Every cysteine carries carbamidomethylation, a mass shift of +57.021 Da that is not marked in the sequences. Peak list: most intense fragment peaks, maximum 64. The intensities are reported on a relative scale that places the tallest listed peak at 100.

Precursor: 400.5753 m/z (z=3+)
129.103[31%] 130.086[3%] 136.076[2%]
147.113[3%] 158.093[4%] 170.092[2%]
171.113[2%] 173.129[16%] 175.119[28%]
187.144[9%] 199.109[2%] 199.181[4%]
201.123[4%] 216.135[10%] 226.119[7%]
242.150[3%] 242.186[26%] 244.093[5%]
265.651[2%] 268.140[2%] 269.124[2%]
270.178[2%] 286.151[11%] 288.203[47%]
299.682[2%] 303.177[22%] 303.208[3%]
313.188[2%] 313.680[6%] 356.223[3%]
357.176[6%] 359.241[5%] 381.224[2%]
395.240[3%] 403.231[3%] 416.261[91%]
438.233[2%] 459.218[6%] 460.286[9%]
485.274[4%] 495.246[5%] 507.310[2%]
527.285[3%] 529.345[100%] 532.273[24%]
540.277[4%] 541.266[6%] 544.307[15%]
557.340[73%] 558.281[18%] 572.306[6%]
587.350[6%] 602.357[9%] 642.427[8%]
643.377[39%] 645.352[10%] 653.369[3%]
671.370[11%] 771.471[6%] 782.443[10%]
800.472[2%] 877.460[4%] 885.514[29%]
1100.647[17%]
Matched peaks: y1 175.12, y2 303.18, y3 416.26, y4 529.35, y5 642.43, y6 771.47, y7 885.51, y8^2 507.31, y9 1100.65, b5 558.28, b6 671.37, y1-NH3 158.09, y2-NH3 286.15, b5-H2O 540.28, b5-NH3 541.27, b6-H2O 653.37, a6 643.38, internal SK 216.14, internal LQ 242.15, internal NE 244.09, internal NEI 357.18, internal SKNE 459.22, internal KNEI 485.27
Peptide matches:
* VSKNEIILQR (confidence 0.99)
Mods: none
Molecular formula: C52H94N16O16
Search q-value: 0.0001
Neutral mass: 1198.704 Da

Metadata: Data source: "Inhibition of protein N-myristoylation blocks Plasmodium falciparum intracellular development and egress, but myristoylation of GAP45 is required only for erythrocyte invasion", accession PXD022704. This sample is of Plasmodium falciparum 3D7 origin. The sample: strain: 3D7; material: schizont-stage parasites (saponin-lysed infected erythrocytes); treatment: vehicle (DMSO); time: 11 hours labelling, 34 to 45 hours post-invasion; medium: RPMI 1640 with Albumax II; extract: YnMyr-labelled proteins, neutravidin enriched. The proteins underwent trypsin digestion. Tandem mass spectra were obtained on Q Exactive.